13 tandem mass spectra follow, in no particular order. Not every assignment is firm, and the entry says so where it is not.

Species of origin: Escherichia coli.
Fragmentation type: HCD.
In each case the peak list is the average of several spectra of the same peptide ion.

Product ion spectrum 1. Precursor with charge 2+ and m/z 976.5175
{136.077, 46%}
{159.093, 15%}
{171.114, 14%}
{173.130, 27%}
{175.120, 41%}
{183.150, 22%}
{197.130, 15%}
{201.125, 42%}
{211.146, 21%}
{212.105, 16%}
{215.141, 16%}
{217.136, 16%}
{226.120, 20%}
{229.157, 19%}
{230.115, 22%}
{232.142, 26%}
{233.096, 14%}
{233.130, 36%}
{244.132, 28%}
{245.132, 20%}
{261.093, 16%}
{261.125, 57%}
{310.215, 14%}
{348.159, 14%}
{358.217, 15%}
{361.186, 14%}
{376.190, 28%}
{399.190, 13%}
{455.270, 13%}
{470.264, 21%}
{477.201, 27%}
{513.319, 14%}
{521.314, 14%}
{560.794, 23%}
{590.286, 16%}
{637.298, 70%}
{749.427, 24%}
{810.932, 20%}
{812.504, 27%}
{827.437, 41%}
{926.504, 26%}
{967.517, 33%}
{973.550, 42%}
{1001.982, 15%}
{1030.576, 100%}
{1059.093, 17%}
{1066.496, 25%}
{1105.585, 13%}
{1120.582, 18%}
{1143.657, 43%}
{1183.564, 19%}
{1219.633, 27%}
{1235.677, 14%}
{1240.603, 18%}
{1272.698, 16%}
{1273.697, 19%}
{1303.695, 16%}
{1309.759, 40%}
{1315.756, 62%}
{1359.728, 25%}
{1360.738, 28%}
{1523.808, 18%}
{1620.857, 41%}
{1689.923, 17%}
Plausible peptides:
- FPFLLVDRVLDFEEGR, probability 90%
Annotated peaks:
* 175.12 = y(1)
* 232.14 = y(2)
* 361.19 = y(3)
* 637.30 = y(5)
* 1120.58 = y(9)
* 560.79 = y(9)^2
* 245.13 = b(2)
* 1315.76 = b(11)
* 1689.92 = y(14)-H2O
* 217.14 = a(2)
* 967.52 = p-H2O^2
* 358.22 = int(PFL)
* 376.19 = int(LDF)

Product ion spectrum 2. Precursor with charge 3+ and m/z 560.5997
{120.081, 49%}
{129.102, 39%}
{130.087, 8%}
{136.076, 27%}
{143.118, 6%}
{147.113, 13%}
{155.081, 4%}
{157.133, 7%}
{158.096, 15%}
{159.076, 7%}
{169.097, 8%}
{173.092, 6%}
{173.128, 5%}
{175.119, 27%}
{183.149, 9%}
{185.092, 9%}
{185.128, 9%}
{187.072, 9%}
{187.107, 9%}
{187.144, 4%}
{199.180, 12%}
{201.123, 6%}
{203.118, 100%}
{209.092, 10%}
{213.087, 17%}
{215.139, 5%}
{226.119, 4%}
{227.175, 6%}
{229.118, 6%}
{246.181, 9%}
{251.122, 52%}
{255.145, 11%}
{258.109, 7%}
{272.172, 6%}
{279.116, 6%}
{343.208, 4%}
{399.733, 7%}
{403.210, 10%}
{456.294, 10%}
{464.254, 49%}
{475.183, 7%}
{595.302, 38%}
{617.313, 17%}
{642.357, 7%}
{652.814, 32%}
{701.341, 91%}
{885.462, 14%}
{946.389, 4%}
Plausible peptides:
- FMPDFDERGELAPR, probability 99%
Annotated peaks:
* 175.12 = y(1)
* 272.17 = y(2)
* 343.21 = y(3)
* 456.29 = y(4)
* 642.36 = y(6)
* 399.73 = y(7)^2
* 464.25 = y(8)^2
* 595.30 = y(10)^2
* 652.81 = y(11)^2
* 701.34 = y(12)^2
* 279.12 = b(2)
* 255.15 = y(2)-NH3
* 251.12 = a(2)
* 157.13 = int(LA-CO)
* 159.08 = int(GE-CO)
* 169.10 = int(AP)
* 185.09 = int(PD-CO)
* 185.13 = int(LA)
* 187.07 = int(GE)
* 213.09 = int(PD)
* 475.18 = int(PDFD)
* 120.08 = imm F

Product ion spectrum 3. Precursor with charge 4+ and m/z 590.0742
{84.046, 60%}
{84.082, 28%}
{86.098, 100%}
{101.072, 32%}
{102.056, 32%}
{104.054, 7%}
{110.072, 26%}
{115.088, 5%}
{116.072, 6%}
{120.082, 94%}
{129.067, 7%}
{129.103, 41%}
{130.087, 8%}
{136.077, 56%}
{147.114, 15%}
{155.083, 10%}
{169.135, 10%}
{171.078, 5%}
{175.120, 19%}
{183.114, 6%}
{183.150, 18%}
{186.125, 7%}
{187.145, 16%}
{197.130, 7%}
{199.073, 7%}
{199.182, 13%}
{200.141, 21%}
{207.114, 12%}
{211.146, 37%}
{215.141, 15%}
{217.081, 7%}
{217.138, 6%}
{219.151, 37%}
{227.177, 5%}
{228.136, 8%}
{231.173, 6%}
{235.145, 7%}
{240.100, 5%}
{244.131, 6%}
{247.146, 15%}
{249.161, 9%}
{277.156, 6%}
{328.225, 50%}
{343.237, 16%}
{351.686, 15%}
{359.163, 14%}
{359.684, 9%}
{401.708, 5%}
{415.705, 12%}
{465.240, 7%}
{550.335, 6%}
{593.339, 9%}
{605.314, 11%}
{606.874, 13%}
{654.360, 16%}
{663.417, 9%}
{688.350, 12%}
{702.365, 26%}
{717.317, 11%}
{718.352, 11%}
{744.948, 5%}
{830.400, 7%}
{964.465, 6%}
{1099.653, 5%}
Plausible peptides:
- FVFSTSEAYLIENGKVTKPVK, probability 90%
Annotated peaks:
* 147.11 = y(1)
* 343.24 = y(3)
* 1099.65 = y(10)
* 550.34 = y(10)^2
* 606.87 = y(11)^2
* 663.42 = y(12)^2
* 744.95 = y(13)^2
* 247.15 = b(2)
* 129.10 = y(1)-H2O
* 130.09 = y(1)-NH3
* 219.15 = a(2)
* 84.05 = imm E-H2O
* 84.08 = imm K-NH3
* 86.10 = imm L/I
* 102.06 = imm E
* 120.08 = imm F
* 136.08 = imm Y

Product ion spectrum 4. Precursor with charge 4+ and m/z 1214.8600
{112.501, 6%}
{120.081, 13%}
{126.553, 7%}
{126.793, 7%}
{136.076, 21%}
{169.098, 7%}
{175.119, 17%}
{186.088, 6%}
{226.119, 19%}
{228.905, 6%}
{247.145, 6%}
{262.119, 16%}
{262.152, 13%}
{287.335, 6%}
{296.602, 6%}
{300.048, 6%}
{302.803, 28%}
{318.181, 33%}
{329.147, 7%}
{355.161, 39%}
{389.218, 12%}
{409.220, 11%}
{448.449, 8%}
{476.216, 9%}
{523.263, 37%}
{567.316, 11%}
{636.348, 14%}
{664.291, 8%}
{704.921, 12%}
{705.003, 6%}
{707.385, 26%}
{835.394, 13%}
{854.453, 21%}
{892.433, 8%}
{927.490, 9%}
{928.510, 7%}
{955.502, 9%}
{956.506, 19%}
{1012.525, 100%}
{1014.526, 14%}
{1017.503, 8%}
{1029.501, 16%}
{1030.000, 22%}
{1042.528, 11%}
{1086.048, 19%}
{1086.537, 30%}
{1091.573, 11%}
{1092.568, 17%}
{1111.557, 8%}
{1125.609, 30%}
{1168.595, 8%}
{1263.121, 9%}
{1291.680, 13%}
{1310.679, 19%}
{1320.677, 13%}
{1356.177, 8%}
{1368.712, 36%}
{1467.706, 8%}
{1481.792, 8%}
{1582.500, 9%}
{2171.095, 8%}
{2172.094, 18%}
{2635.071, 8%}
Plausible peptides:
- FGLAPLGC[+57.0215]GWVIWRDEEALPQELVFN[+0.9840]VDYLGGQIGTFAINFSR, probability 85%
- none of these, probability 15%
Annotated peaks:
* 175.12 = y(1)
* 262.15 = y(2)
* 409.22 = y(3)
* 523.26 = y(4)
* 636.35 = y(5)
* 707.39 = y(6)
* 854.45 = y(7)
* 955.50 = y(8)
* 1012.53 = y(9)
* 1125.61 = y(10)
* 1310.68 = y(12)
* 318.18 = b(3)
* 389.22 = b(4)
* 1029.50 = b(18)^2
* 2171.10 = b(19)
* 1086.05 = b(19)^2
* 1263.12 = b(22)^2
* 169.10 = int(AP)
* 186.09 = int(GQ)
* 226.12 = int(PQ)
* 247.15 = int(VF)
* 262.12 = int(NF)
* 355.16 = int(PQE)
* 567.32 = int(PQELV)
* 120.08 = imm F
* 136.08 = imm Y
* 1030.00 = b(18)^2 13C
* 1086.54 = b(19)^2 13C
* 2172.09 = b(19) 13C

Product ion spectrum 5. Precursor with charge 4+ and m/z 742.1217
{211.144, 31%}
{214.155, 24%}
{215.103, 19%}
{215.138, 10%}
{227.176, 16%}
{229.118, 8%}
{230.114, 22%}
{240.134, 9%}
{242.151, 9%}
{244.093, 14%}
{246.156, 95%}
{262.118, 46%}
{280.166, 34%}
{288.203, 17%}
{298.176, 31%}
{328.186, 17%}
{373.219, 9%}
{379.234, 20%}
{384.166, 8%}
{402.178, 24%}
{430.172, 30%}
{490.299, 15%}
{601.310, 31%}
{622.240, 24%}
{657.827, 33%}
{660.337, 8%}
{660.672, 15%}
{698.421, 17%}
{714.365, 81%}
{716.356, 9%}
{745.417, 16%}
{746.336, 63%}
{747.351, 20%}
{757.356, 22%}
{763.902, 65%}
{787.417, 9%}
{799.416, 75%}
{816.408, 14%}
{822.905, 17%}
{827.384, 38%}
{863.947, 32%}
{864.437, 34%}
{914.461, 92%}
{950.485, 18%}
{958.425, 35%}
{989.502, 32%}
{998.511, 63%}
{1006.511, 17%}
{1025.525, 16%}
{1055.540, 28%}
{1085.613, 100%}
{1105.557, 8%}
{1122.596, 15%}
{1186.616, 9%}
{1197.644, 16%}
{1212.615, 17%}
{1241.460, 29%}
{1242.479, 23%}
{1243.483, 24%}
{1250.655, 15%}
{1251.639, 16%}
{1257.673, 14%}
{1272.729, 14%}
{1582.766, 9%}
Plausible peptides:
- GDAWIDVVNPATEAVISRIPDGQAEDAR, probability 99%
Annotated peaks:
* 246.16 = y(2)
* 746.34 = y(7)
* 958.43 = y(9)
* 657.83 = y(12)^2
* 714.37 = y(13)^2
* 763.90 = y(14)^2
* 799.42 = y(15)^2
* 863.95 = y(16)^2
* 914.46 = y(17)^2
* 998.51 = y(19)^2
* 1055.54 = y(20)^2
* 244.09 = b(3)
* 430.17 = b(4)
* 757.36 = b(7)
* 989.50 = y(19)-H2O^2
* 402.18 = a(4)
* 211.14 = int(IP)
* 215.10 = int(DV)
* 229.12 = int(ID)
* 328.19 = int(IDV)
* 747.35 = y(7) 13C
* 864.44 = y(16)^2 13C

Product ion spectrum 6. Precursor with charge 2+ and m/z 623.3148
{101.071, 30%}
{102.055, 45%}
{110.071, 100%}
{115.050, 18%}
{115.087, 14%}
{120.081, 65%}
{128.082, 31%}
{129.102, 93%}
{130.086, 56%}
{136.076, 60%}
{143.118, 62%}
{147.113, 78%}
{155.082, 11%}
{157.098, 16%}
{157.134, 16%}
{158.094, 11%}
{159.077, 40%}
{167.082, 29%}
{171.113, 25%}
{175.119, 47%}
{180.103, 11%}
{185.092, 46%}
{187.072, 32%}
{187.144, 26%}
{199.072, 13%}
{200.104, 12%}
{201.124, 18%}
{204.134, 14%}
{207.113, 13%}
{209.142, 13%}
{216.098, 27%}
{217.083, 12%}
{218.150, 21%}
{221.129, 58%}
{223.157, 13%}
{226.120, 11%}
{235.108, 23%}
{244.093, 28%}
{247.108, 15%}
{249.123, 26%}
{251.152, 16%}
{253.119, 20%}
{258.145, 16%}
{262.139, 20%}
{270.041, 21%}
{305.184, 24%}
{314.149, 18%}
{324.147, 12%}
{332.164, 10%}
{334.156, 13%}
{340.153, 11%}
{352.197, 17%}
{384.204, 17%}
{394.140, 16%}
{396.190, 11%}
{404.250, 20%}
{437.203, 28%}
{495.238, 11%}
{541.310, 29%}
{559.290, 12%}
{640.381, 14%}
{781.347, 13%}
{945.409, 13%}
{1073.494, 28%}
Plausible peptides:
- GGESQFVHVSAK, probability 99%
Annotated peaks:
* 147.11 = y(1)
* 218.15 = y(2)
* 305.18 = y(3)
* 404.25 = y(4)
* 541.31 = y(5)
* 640.38 = y(6)
* 115.05 = b(2)
* 244.09 = b(3)
* 129.10 = y(1)-H2O
* 130.09 = y(1)-NH3
* 201.12 = y(2)-NH3
* 216.10 = a(3)
* 258.15 = int(VSA)
* 384.20 = int(FVH)
* 101.07 = imm Q
* 102.06 = imm E
* 110.07 = imm H
* 120.08 = imm F

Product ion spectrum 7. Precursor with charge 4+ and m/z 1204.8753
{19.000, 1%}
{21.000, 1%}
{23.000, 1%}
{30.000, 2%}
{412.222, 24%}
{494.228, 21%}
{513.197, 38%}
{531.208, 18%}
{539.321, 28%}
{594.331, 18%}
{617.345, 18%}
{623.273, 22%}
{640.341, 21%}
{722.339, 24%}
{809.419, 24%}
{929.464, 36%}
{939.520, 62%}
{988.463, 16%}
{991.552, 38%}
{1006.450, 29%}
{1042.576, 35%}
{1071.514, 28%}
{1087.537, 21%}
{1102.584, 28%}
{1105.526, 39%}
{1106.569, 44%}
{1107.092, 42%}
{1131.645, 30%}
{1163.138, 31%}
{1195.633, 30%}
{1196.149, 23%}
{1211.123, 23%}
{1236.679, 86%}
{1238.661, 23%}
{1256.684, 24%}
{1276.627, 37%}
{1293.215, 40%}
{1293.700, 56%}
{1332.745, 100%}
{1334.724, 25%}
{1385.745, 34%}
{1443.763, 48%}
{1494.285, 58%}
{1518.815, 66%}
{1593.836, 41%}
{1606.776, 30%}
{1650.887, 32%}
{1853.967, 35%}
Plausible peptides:
- ETQAGDVSAFVPTN[+0.9840]VISITDGQIFLETNLFNAGIRPAVNPGISVSR, probability 30%
- ETQAGDVSAFVPTNVISITDGQIFLETN[+0.9840]LFNAGIRPAVNPGISVSR, probability 10%
- ETQAGDVSAFVPTNVISITDGQIFLETNLFNAGIRPAVN[+0.9840]PGISVSR, probability 5%
- ETQAGDVSAFVPTNVISITDGQIFLETNLFN[+0.9840]AGIRPAVNPGISVSR, probability 5%
- none of these, probability 50%
Annotated peaks for the leading candidate:
* 991.55 = y(19)^2
* 1106.57 = y(21)^2
* 1163.14 = y(22)^2
* 1236.68 = y(23)^2
* 1293.22 = y(24)^2
* 1385.75 = y(26)^2
* 1593.84 = y(30)^2
* 1006.45 = b(10)
* 1105.53 = b(11)
* 988.46 = b(10)-H2O
* 1087.54 = b(11)-H2O
* 1293.70 = y(24)^2 13C

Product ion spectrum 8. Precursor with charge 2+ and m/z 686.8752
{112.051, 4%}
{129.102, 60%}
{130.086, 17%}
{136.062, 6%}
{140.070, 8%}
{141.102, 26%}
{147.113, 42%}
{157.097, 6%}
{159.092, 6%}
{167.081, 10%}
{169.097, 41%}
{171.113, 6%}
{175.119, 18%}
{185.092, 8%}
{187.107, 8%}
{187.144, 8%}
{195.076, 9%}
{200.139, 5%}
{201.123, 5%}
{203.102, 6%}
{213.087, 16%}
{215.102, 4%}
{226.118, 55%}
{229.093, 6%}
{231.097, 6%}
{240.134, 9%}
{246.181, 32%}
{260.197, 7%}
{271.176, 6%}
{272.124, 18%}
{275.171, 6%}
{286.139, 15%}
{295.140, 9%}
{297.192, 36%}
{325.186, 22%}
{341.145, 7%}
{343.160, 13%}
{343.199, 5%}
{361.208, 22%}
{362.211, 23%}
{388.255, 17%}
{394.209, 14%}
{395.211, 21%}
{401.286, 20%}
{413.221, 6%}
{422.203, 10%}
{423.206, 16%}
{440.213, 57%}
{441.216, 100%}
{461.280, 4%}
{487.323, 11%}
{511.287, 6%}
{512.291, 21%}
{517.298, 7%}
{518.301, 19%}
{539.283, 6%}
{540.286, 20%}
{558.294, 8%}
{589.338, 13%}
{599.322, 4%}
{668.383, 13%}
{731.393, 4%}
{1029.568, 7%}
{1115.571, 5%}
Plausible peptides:
- ETLSNNNIVGAIK, probability 90%
Annotated peaks:
* 147.11 = y(1)
* 260.20 = y(2)
* 388.26 = y(4)
* 487.32 = y(5)
* 1029.57 = y(10)
* 231.10 = b(2)
* 129.10 = y(1)-H2O
* 130.09 = y(1)-NH3
* 213.09 = b(2)-H2O
* 203.10 = a(2)

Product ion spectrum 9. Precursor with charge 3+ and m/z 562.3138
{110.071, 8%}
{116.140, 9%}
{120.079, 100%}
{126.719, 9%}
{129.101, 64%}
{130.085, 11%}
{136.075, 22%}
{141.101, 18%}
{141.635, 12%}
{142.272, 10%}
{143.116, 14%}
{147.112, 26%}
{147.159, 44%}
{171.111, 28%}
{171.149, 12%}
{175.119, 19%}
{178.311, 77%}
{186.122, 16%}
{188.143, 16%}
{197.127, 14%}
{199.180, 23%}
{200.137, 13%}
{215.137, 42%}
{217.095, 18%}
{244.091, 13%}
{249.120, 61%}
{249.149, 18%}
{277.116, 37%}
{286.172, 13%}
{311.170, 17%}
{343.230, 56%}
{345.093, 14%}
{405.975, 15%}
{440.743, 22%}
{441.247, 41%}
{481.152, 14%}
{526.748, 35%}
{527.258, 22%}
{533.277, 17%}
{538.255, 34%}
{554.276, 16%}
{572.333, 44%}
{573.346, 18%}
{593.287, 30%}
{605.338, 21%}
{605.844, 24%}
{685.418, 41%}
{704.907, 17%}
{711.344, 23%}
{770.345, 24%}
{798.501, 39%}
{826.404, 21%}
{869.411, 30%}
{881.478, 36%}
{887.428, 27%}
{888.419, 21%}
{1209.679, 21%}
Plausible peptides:
- FEAKPAN[+0.9840]QLLTQPVK, probability 99%
Annotated peaks:
* 147.11 = y(1)
* 343.23 = y(3)
* 572.33 = y(5)
* 685.42 = y(6)
* 798.50 = y(7)
* 1209.68 = y(11)
* 605.34 = y(11)^2
* 704.91 = y(13)^2
* 277.12 = b(2)
* 887.43 = b(8)
* 129.10 = y(1)-H2O
* 130.09 = y(1)-NH3
* 869.41 = b(8)-H2O
* 249.12 = a(2)
* 120.08 = imm F
* 573.35 = y(5) 13C
* 605.84 = y(11)^2 13C
* 888.42 = b(8) 13C

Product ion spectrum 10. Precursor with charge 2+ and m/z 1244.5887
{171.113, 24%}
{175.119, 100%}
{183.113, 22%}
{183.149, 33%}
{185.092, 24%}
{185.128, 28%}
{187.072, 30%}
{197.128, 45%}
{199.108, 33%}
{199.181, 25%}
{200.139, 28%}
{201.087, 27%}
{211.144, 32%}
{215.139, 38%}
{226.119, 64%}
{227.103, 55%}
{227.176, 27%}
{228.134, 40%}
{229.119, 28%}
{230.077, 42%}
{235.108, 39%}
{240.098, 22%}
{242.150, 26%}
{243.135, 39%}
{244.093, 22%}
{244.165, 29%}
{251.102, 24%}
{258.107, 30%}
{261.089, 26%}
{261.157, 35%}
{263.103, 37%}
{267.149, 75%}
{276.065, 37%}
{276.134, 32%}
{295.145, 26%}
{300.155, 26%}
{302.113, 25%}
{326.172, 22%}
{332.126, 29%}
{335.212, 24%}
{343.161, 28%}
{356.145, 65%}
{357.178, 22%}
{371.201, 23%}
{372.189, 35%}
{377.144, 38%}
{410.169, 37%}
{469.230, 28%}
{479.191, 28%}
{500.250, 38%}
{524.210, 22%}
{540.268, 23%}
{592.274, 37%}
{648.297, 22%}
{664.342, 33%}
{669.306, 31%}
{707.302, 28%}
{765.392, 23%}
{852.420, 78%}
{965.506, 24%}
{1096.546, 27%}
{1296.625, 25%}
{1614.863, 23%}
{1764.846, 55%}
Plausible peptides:
- FFDNLSPEELAEMISTFQQNK, probability 99%
Annotated peaks:
* 261.16 = y(2)
* 664.34 = y(5)
* 765.39 = y(6)
* 852.42 = y(7)
* 965.51 = y(8)
* 1096.55 = y(9)
* 1296.63 = y(11)
* 1764.85 = y(15)
* 295.15 = b(2)
* 410.17 = b(3)
* 524.21 = b(4)
* 371.20 = y(3)-H2O
* 372.19 = y(3)-NH3
* 500.25 = y(4)-NH3
* 707.30 = b(6)-NH3
* 267.15 = a(2)
* 332.13 = int(AEM)
* 343.16 = int(DNL)
* 356.15 = int(PEE)
* 377.14 = int(FDN)
* 469.23 = int(PEEL)
* 540.27 = int(PEELA)
* 669.31 = int(PEELAE)

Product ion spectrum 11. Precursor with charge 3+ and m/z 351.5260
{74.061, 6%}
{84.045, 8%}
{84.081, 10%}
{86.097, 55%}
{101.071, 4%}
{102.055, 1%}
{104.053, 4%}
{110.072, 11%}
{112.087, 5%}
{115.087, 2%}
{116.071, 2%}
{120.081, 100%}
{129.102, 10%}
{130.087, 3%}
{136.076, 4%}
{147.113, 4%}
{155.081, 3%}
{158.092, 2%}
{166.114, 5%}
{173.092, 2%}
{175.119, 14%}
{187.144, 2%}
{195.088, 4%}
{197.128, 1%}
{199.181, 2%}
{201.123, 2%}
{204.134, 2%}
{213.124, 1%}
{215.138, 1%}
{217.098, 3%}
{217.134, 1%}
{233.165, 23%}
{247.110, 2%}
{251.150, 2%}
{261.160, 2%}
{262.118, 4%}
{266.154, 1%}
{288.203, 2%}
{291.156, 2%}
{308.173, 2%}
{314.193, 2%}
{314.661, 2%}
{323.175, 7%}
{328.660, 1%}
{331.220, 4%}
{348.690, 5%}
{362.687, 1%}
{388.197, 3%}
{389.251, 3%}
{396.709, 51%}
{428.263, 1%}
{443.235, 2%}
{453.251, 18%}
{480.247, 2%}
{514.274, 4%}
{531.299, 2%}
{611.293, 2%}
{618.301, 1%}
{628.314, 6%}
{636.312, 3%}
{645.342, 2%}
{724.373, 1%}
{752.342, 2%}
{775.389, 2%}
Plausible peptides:
- FIFNAERR, probability 99%
Annotated peaks:
* 175.12 = y(1)
* 331.22 = y(2)
* 166.11 = y(2)^2
* 531.30 = y(4)
* 266.15 = y(4)^2
* 645.34 = y(5)
* 323.18 = y(5)^2
* 396.71 = y(6)^2
* 453.25 = y(7)^2
* 261.16 = b(2)
* 158.09 = y(1)-NH3
* 314.19 = y(2)-NH3
* 443.24 = y(3)-NH3
* 514.27 = y(4)-NH3
* 628.31 = y(5)-NH3
* 314.66 = y(5)-NH3^2
* 775.39 = y(6)-NH3
* 388.20 = y(6)-NH3^2
* 233.17 = a(2)
* 262.12 = int(FN)
* 84.05 = imm E-H2O
* 86.10 = imm L/I
* 102.06 = imm E
* 112.09 = imm R-NH3
* 120.08 = imm F

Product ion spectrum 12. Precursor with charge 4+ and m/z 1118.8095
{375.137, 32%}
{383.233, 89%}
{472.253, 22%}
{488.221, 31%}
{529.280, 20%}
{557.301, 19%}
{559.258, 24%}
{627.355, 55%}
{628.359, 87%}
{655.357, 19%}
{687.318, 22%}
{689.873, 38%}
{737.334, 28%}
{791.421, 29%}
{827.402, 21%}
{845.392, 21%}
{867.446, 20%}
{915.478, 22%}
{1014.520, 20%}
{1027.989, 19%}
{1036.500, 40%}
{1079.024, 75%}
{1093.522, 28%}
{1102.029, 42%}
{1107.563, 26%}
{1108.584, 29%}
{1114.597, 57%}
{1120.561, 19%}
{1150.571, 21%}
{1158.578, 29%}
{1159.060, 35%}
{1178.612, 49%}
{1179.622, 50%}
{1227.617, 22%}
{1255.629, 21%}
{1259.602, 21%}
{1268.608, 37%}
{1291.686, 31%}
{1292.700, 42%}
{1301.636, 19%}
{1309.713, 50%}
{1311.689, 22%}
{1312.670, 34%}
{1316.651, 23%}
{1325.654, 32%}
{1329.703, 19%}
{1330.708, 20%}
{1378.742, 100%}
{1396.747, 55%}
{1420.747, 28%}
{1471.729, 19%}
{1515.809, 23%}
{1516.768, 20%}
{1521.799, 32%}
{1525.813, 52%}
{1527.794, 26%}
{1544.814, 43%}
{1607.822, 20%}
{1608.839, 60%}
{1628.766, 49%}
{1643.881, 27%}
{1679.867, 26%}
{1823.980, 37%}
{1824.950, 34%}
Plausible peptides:
- GGEMIAQGTPAEIMRGETLEMIYGIPMGILPHPAGAAPVSFVY, probability 90%
Annotated peaks:
* 1312.67 = y(13)
* 1823.98 = y(18)
* 375.14 = b(4)
* 488.22 = b(5)
* 559.26 = b(6)
* 687.32 = b(7)
* 845.39 = b(9)
* 1255.63 = b(13)
* 1036.50 = b(20)^2
* 1102.03 = b(21)^2
* 1158.58 = b(22)^2
* 1268.61 = b(24)^2
* 1027.99 = b(20)-NH3^2
* 1093.52 = b(21)-NH3^2
* 1259.60 = b(24)-H2O^2
* 1316.65 = b(25)-NH3^2
* 1227.62 = a(13)
* 1159.06 = b(22)^2 13C

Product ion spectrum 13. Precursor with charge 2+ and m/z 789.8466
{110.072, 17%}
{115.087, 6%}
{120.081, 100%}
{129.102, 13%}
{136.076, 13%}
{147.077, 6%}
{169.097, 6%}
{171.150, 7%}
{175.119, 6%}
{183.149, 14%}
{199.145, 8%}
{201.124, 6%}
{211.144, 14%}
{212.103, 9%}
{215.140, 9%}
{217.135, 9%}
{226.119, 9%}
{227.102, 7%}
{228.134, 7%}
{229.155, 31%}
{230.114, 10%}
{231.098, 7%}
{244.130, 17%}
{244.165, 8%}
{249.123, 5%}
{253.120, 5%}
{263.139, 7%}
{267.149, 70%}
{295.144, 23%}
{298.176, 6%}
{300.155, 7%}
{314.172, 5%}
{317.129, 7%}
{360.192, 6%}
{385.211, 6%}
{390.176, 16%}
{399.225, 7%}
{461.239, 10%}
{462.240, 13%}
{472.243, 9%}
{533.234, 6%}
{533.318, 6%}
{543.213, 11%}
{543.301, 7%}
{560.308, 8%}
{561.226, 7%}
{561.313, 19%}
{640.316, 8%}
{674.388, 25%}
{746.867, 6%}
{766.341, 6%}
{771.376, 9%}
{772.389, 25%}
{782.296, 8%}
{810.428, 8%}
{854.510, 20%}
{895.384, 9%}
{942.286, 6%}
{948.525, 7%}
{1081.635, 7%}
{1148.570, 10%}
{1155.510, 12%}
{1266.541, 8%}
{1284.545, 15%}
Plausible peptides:
- FFEDDDGLHIHSF, probability 99%
Annotated peaks:
* 253.12 = y(2)
* 390.18 = y(3)
* 640.32 = y(5)
* 810.43 = y(7)
* 1155.51 = y(10)
* 1284.55 = y(11)
* 295.14 = b(2)
* 1266.54 = y(11)-H2O
* 267.15 = a(2)
* 110.07 = imm H
* 120.08 = imm F